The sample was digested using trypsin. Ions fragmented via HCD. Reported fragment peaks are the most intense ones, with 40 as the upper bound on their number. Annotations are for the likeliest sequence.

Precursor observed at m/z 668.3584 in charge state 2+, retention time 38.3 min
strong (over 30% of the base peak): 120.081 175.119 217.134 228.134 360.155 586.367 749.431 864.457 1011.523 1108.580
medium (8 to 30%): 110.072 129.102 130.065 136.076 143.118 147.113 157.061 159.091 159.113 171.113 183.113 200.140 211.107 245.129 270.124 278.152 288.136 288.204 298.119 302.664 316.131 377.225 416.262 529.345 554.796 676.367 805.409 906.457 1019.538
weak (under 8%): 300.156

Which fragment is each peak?
  120.081 imm. F
  136.076 imm. Y
  143.118 internal GL-CO
  171.113 internal GL
  175.119 y1
  200.140 a2
  211.107 b2-NH3
  217.134 internal PF-CO
  228.134 b2
  245.129 internal PF
  288.204 y2
  360.155 internal PFD
  416.262 y3
  529.345 y4
  554.796 y9 2+
  586.367 y5
  749.431 y6
  864.457 y7
  1011.523 y8
  1108.580 y9

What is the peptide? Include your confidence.
INPFDYGLQIR [almost certain]
Probable co-eluting peptide: EWITEGLEVMK [z=2] - y1 147.113, y2 278.152, b2 316.131, y3 377.225, y6 676.367, y7 805.409, y8 906.457, y9 1019.538